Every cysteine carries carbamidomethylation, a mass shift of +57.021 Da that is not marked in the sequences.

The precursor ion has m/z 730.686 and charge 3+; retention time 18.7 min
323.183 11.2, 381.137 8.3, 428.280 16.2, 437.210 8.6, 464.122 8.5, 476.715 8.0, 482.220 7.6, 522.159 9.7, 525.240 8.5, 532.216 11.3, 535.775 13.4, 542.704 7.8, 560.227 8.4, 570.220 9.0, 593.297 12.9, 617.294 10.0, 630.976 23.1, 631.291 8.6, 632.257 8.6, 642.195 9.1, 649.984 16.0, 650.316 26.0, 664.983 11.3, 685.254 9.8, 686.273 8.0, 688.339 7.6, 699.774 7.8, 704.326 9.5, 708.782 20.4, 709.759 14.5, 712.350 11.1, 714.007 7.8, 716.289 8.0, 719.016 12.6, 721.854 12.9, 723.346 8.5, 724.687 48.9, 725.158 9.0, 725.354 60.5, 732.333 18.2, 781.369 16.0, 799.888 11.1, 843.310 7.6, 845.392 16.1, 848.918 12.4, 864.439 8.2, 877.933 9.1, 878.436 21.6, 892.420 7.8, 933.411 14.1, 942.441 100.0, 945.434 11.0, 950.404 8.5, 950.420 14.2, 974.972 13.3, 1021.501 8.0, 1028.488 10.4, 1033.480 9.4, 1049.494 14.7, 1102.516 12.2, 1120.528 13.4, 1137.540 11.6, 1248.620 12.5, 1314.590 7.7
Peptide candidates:
  ELGHGVEGGNVAKPDPEVTER, probability 90%
PTMs: none | Formula: C92H148N28O34 | Bonds covered: 10 of 20 | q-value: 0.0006 | Neutral mass: 2189.036 Da | Specificity: one end was not made by the enzyme
Fragment ions: 437.210 b4 | 535.775 y9++ | 593.297 b6 | 630.976 y18+++ | 649.984 y19+++ | 650.316 y19+++ M+1 | 704.326 b7-H2O | 712.350 y6-H2O | 721.854 b15-H2O++ | 724.687 precursor-H2O+++ | 845.392 y7 | 848.918 y16++ | 942.441 y8 | 950.420 b10 | 1021.501 a11 | 1049.494 b11 | 1102.516 b12-H2O | 1120.528 b12 | 1248.620 b13

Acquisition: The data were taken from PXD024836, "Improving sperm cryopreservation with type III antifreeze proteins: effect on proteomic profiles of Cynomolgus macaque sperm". Sample conditions: organism: Macaca fascicularis; material: sperm. Protein digestion was performed with trypsin. The spectra were recorded on timsTOF Pro.